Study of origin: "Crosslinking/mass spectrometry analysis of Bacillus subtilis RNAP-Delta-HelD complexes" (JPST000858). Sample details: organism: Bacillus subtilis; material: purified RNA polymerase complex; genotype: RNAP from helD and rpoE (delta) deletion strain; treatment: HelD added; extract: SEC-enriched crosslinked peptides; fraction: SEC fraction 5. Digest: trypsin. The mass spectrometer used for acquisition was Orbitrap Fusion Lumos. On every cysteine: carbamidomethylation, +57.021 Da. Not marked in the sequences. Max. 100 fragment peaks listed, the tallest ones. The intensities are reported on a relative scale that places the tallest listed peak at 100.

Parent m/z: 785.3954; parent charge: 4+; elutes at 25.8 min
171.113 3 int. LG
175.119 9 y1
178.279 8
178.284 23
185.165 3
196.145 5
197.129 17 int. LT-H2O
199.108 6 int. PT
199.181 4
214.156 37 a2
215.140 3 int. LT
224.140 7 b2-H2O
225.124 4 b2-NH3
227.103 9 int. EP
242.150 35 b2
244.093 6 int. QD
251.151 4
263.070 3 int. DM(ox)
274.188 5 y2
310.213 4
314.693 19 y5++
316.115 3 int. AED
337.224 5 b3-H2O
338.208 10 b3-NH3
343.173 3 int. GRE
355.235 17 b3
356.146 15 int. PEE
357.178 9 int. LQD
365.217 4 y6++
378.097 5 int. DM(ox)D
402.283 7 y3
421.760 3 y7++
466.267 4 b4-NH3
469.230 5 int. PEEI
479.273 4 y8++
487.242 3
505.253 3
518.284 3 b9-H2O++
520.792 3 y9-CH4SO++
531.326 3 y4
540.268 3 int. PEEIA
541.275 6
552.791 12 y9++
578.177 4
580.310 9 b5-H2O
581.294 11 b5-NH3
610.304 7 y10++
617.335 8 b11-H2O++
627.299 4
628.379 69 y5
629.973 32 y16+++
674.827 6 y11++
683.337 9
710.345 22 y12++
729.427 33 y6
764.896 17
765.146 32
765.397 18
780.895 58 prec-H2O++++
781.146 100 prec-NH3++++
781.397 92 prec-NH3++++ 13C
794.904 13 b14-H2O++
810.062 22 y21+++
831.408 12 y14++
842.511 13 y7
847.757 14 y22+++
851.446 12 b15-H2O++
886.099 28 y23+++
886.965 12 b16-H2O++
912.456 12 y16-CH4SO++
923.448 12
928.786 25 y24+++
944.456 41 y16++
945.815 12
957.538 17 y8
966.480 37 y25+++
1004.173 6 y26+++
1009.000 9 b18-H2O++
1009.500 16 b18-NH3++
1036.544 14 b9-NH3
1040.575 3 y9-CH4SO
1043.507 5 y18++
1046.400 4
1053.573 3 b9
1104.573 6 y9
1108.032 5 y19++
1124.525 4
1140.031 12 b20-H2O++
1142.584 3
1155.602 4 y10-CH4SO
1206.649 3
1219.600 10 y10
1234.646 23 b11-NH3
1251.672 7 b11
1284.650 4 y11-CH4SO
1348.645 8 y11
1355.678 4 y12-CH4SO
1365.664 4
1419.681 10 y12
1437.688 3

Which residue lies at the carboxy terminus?
Arginine, R.

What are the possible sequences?
QLLQDLGREPTPEEIAEDM(ox)DLTPEKVR
Certainty: secure, 99%

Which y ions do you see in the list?
y1, y2, y3, y4, y5, y6, y7, y8, y9, y10, y11, y12, y14, y16, y18, y19, y21, y22, y23, y24, y25 and y26.

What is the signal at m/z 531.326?
The peak at m/z 531.326 is the ion y4, which here means the last 4 residues (EKVR), charge 1+.